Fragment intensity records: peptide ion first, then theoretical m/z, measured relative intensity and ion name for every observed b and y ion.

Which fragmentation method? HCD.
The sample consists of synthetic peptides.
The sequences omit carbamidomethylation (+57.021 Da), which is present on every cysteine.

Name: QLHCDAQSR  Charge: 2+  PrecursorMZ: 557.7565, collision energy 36
175.119	619	y1
437.185	599	y7²⁺
461.247	357	y4
576.274	325	y5
736.304	999	y6
873.363	658	y7

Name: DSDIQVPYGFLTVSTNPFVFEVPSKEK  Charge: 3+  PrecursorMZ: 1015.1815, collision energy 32
203.066	84	b2
246.145	10	y4²⁺
276.155	23	y2
318.093	999	b3
404.250	33	y3
431.177	421	b4
491.282	33	y4
559.236	280	b5
588.335	782	y5
605.329	8	y10²⁺
653.856	23	y11²⁺
658.304	229	b6
687.404	147	y6
761.401	69	y13²⁺
816.446	63	y7
854.451	37	y15²⁺
904.975	9	y16²⁺
961.517	9	y17²⁺
963.515	154	y8
1035.051	8	y18²⁺
1062.583	55	y9
1063.562	57	y19²⁺
1145.094	9	y20²⁺
1193.620	182	y21²⁺
1209.651	16	y10
1243.154	39	y22²⁺
1306.704	161	y11
1420.747	49	y12
1521.795	35	y13
1608.827	127	y14
1707.895	46	y15
1922.027	11	y17

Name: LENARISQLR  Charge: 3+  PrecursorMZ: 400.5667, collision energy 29
175.119	100	y1
243.134	47	b2
288.203	22	y2
292.661	3	b5²⁺
386.743	18	y6²⁺
416.262	23	y3
422.262	85	y7²⁺
479.283	859	y8²⁺
503.294	67	y4
543.804	999	y9²⁺
584.315	4	b5
616.378	76	y5
784.431	4	b7
912.490	18	b8